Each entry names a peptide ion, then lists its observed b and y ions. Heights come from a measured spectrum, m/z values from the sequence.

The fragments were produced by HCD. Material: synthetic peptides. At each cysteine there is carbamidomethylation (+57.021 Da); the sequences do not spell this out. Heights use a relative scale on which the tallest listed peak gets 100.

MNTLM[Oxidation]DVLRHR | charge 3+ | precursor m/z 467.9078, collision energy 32
175.119: 100.0 (y1); 234.643: 1.4 (y3++); 246.091: 29.7 (b2); 291.185: 4.1 (y4++); 312.178: 14.9 (y2);
340.719: 63.5 (y5++); 347.138: 6.8 (b3); 398.233: 18.9 (y6++); 468.279: 20.3 (y3); 471.751: 40.6 (y7++);
528.293: 33.8 (y8++); 578.816: 63.5 (y9++); 581.363: 1.4 (y4); 635.838: 67.6 (y10++); 680.431: 4.1 (y5);
795.458: 1.4 (y6); 942.494: 1.4 (y7)

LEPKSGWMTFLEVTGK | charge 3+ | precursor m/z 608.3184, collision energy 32
147.113: 9.0 (y1); 204.134: 30.0 (y2); 243.134: 95.0 (b2); 305.182: 60.0 (y3); 306.671: 1.0 (b6++);
323.692: 1.0 (y6++); 397.226: 4.0 (y7++); 404.250: 37.0 (y4); 465.231: 2.0 (b8++); 515.755: 3.0 (b9++);
533.293: 58.0 (y5); 555.314: 1.0 (b5); 589.289: 4.0 (b10++); 612.335: 4.0 (b6); 646.377: 78.0 (y6);
742.384: 21.0 (y13++); 790.911: 100.0 (y14++); 793.445: 61.0 (y7); 798.414: 15.0 (b7); 855.432: 2.0 (y15++);
894.493: 58.0 (y8); 929.455: 6.0 (b8); 1025.534: 17.0 (y9); 1030.503: 6.0 (b9); 1177.571: 10.0 (b10);
1211.613: 3.0 (y10); 1268.634: 11.0 (y11); 1355.666: 31.0 (y12); 1483.761: 1.0 (y13)

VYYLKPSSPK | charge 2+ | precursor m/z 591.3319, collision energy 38
147.113: 7.0 (y1); 244.166: 35.0 (y2); 263.139: 45.0 (b2); 322.192: 3.0 (y6++); 331.198: 16.0 (y3);
418.230: 5.0 (y4); 426.202: 11.0 (b3); 460.266: 8.0 (y8++); 515.282: 100.0 (y5); 541.798: 8.0 (y9++);
643.377: 32.0 (y6); 756.461: 25.0 (y7); 919.525: 29.0 (y8); 1082.588: 7.0 (y9)

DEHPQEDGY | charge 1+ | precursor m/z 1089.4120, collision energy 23
382.136: 5.0 (b3); 479.188: 2.0 (b4); 607.247: 10.0 (b5); 708.284: 100.0 (y6); 736.290: 17.0 (b6);
845.342: 21.0 (y7); 851.317: 25.0 (b7); 908.338: 10.0 (b8); 974.385: 13.0 (y8)

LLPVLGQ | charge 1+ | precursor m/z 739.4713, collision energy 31
147.076: 13.0 (y1); 204.098: 14.0 (y2); 227.175: 13.0 (b2); 317.182: 37.0 (y3); 324.228: 18.0 (b3);
416.250: 2.0 (y4); 423.297: 33.0 (b4); 513.303: 100.0 (y5); 536.381: 4.0 (b5); 593.402: 4.0 (b6);
626.387: 3.0 (y6)

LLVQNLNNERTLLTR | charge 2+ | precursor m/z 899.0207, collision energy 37
175.119: 75.0 (y1); 227.175: 100.0 (b2); 276.167: 15.0 (y2); 326.244: 15.0 (b3); 389.251: 15.0 (y3);
454.302: 5.0 (b4); 502.335: 10.0 (y4); 568.345: 10.0 (b5); 603.382: 20.0 (y5); 615.352: 10.0 (y10++);
672.373: 10.0 (y11++); 736.402: 10.0 (y12++); 759.484: 10.0 (y6); 785.937: 15.0 (y13++); 842.479: 10.0 (y14++);
1194.659: 5.0 (b10)

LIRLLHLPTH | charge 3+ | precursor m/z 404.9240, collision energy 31
156.077: 100.0 (y1); 177.592: 1.0 (y3++); 227.175: 5.0 (b2); 257.124: 20.0 (y2); 302.664: 9.0 (y5++);
354.177: 56.0 (y3); 373.755: 36.0 (b6++); 383.277: 11.0 (b3); 430.297: 8.0 (b7++); 467.261: 17.0 (y4);
478.824: 2.0 (b8++); 493.798: 3.0 (y8++); 496.361: 13.0 (b4); 529.348: 1.0 (b9++); 550.340: 6.0 (y9++);
604.320: 2.0 (y5); 609.445: 46.0 (b5); 746.504: 30.0 (b6); 859.588: 5.0 (b7)

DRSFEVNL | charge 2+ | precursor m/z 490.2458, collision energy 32
132.102: 12.0 (y1); 246.145: 10.0 (y2); 272.135: 3.0 (b2); 318.143: 2.0 (b5++); 359.167: 2.0 (b3);
506.236: 18.0 (b4); 635.278: 100.0 (b5); 734.347: 30.0 (b6); 848.390: 26.0 (b7)

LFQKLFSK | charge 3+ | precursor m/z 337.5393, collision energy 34
147.113: 60.0 (y1); 234.145: 100.0 (y2); 261.160: 17.0 (b2); 311.700: 2.0 (y5++); 381.213: 89.0 (y3);
449.263: 3.0 (y7++); 494.297: 56.0 (y4); 517.313: 15.0 (b4); 622.392: 45.0 (y5); 750.451: 11.0 (y6)

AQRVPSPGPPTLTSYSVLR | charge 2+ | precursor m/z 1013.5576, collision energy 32
175.119: 100.0 (y1); 200.103: 29.0 (b2); 288.203: 7.0 (y2); 356.204: 76.0 (b3); 455.272: 53.0 (b4);
474.303: 9.0 (y4); 544.796: 11.0 (b11++); 617.346: 20.0 (y11++); 639.357: 35.0 (b6); 694.383: 38.0 (y13++);
695.378: 9.0 (b14++); 724.399: 6.0 (y6); 786.425: 23.0 (y15++); 793.432: 21.0 (b8); 820.426: 12.0 (b16++);
825.446: 8.0 (y7); 835.959: 7.0 (y16++); 926.502: 6.0 (b18++); 1136.631: 8.0 (y10); 1201.669: 9.0 (b12);
1233.684: 13.0 (y11); 1290.705: 8.0 (y12); 1387.758: 40.0 (y13); 1389.749: 12.0 (b14); 1474.790: 7.0 (y14);
1571.843: 86.0 (y15); 1639.844: 8.0 (b16); 1670.911: 18.0 (y16); 1851.996: 21.0 (b18)

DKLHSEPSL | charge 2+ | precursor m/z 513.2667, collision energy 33
110.071: 7.0 (immonium H); 132.102: 37.0 (y1); 219.134: 28.0 (y2); 244.129: 10.0 (b2); 291.156: 1.0 (b5++);
316.187: 100.0 (y3); 355.677: 13.0 (b6++); 357.213: 8.0 (b3); 404.203: 43.0 (b7++); 445.229: 3.0 (y4);
447.719: 42.0 (b8++); 455.753: 4.0 (y8++); 494.272: 34.0 (b4); 532.261: 1.0 (y5); 581.304: 9.0 (b5);
669.320: 7.0 (y6); 710.347: 45.0 (b6); 782.404: 6.0 (y7); 807.400: 3.0 (b7); 894.432: 14.0 (b8)

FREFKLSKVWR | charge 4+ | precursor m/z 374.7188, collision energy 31
175.119: 20.0 (y1); 230.637: 6.0 (y3++); 294.684: 10.0 (y4++); 304.177: 17.0 (b2); 338.200: 21.0 (y5++);
346.203: 3.0 (b8+++); 354.695: 3.0 (b5++); 355.219: 9.0 (y8+++); 361.198: 100.0 (y2); 379.226: 4.0 (b9+++);
394.742: 26.0 (y6++); 411.237: 10.0 (b6++); 433.219: 32.0 (b3); 450.266: 8.0 (y10+++); 454.753: 10.0 (b7++);
458.790: 12.0 (y7++); 460.267: 50.0 (y3); 518.801: 15.0 (b8++); 580.288: 18.0 (b4); 588.362: 11.0 (y4);
675.394: 29.0 (y5); 708.383: 15.0 (b5); 788.478: 5.0 (y6); 821.467: 5.0 (b6); 908.499: 3.0 (b7)

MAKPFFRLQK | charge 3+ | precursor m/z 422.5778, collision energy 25
147.113: 8.0 (y1); 203.085: 8.0 (b2); 419.750: 2.0 (y6++); 439.739: 1.0 (b7++); 468.277: 100.0 (y7++);
532.324: 40.0 (y8++); 544.357: 1.0 (y4); 560.310: 5.0 (b9++); 567.843: 47.0 (y9++); 691.425: 5.0 (y5);
838.493: 6.0 (y6); 935.546: 25.0 (y7)

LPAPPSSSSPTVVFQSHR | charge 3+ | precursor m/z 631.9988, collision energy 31
175.119: 22.0 (y1); 211.144: 26.0 (b2); 264.138: 4.0 (y4++); 282.181: 12.0 (b3); 312.178: 4.0 (y2);
337.672: 17.0 (y5++); 387.206: 9.0 (y6++); 399.210: 12.0 (y3); 527.268: 37.0 (y4); 535.791: 11.0 (y9++);
622.823: 3.0 (y11++); 674.337: 86.0 (y5); 737.383: 4.0 (b8); 758.381: 43.0 (y14++); 773.405: 54.0 (y6);
806.908: 100.0 (y15++); 824.415: 19.0 (b9); 842.426: 15.0 (y16++); 872.474: 18.0 (y7); 973.521: 5.0 (y8);
1022.515: 15.0 (b11); 1070.574: 18.0 (y9); 1121.584: 15.0 (b12); 1220.652: 3.0 (b13)